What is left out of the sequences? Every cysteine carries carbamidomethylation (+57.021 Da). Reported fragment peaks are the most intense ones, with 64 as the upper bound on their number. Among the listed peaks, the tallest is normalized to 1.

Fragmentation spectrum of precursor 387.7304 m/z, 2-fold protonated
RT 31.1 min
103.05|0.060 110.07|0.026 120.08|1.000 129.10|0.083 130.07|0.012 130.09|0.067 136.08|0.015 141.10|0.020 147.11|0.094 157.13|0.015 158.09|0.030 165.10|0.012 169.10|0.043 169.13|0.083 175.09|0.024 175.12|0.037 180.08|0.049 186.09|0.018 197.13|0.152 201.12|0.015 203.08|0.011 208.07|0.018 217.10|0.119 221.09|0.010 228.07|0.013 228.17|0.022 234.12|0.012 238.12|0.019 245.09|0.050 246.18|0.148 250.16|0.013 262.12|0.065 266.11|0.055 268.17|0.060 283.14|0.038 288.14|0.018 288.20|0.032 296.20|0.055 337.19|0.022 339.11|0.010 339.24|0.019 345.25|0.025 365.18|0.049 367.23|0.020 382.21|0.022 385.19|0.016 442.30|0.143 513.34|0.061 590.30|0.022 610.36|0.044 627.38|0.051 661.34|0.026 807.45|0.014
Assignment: FNAPVVK
Certainty: 0.99
Molecular formula: C37H59N9O9
Calculated monoisotopic mass: 773.4436 Da
Precursor error: +3.4 ppm
Share of listed intensity explained: 76%
Bonds covered: 6 of 6
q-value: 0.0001
Precursor neutral mass: 773.446 Da
Explained peaks:
103.05|0.060 [?] 110.07|0.026 [?] 120.08|1.000 [imm F] 129.10|0.083 [y1-H2O] 130.07|0.012 [?] 130.09|0.067 [y1-NH3] 136.08|0.015 [?] 141.10|0.020 [internal AP-CO] 147.11|0.094 [y1] 157.13|0.015 [?] 158.09|0.030 [internal NA-CO] 165.10|0.012 [?] 169.10|0.043 [internal AP] 169.13|0.083 [internal PV-CO] 175.09|0.024 [?] 175.12|0.037 [?] 180.08|0.049 [?] 186.09|0.018 [internal NA] 197.13|0.152 [internal PV] 201.12|0.015 [?] 203.08|0.011 [?] 208.07|0.018 [?] 217.10|0.119 [?] 221.09|0.010 [?] 228.07|0.013 [?] 228.17|0.022 [y2-H2O] 234.12|0.012 [a2] 238.12|0.019 [?] 245.09|0.050 [b2-NH3] 246.18|0.148 [y2] 250.16|0.013 [?] 262.12|0.065 [b2] 266.11|0.055 [?] 268.17|0.060 [internal APV] 283.14|0.038 [internal NAP] 288.14|0.018 [?] 288.20|0.032 [?] 296.20|0.055 [internal PVV] 337.19|0.022 [?] 339.11|0.010 [?] 339.24|0.019 [?] 345.25|0.025 [y3] 365.18|0.049 [?] 367.23|0.020 [internal APVV] 382.21|0.022 [internal NAPV] 385.19|0.016 [?] 442.30|0.143 [y4] 513.34|0.061 [y5] 590.30|0.022 [?] 610.36|0.044 [y6-NH3] 627.38|0.051 [y6] 661.34|0.026 [?] 807.45|0.014 [?]

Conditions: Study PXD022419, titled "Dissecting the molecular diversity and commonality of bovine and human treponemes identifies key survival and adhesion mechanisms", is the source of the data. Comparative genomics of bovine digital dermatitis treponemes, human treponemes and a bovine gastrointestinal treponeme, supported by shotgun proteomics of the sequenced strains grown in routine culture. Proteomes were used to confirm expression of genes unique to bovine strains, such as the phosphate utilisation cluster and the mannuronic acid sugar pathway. Conditions of this sample: organism: Treponema sp. T19; material: cell pellet. Protein cleavage by trypsin. These spectra were measured on Q Exactive.